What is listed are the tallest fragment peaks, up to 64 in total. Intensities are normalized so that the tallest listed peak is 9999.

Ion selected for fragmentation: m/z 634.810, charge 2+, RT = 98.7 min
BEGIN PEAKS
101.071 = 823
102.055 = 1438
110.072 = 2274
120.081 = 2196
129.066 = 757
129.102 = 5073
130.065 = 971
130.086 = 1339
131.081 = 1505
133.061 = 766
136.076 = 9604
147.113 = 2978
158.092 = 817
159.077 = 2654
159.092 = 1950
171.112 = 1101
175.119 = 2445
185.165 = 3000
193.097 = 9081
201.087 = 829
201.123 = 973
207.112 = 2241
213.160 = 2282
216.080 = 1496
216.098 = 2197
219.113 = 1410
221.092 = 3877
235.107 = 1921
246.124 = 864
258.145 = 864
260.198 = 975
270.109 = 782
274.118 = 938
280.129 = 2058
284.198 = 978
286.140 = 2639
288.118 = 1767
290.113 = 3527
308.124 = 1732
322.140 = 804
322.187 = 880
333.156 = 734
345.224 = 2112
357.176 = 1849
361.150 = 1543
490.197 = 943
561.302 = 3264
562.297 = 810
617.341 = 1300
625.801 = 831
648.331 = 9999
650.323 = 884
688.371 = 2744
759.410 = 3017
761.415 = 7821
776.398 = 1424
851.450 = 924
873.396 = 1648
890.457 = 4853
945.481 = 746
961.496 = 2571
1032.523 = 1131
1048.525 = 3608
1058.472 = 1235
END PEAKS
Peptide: GYSAELSSEGIR
Confidence: 99%
Modifications: none
Elemental formula: C53H85N15O21
Calculated monoisotopic mass: 1267.6044 Da
Share of listed intensity explained: 58%
Backbone bonds with an ion: 8 of 11
Protein match: Ezrin (EZR, P15311)
Precursor neutral mass: 1267.605 Da
Residues whose order the peaks leave open: G1-Y2, S8-E9, G10-I11
Identified fragments:
102.055  Imm-E
131.081  internal SA-CO
136.076  Imm-Y
158.092  y1-NH3
159.077  internal SA
171.112  internal GI
175.119  y1
193.097  a2
201.087  internal AE
201.123  internal LS
221.092  b2
270.109  internal SAE-H2O
280.129  a3
288.118  internal SAE
290.113  b3-H2O
308.124  b3
322.140  internal YSA
345.224  y3
361.150  b4-H2O
490.197  b5-H2O
561.302  y5
625.801  precursor-H2O++
648.331  y6
761.415  y7
890.457  y8
961.496  y9
1048.525  y10

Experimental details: Material from Homo sapiens was analysed. Sample details: material: peripheral blood mononuclear cell nuclear extract; treatment: none (nuclear proteome); extract: nuclear extract, FASP digest; method: label-free, SAX fractionation; fraction: SAX pH 8. Fragmented using HCD.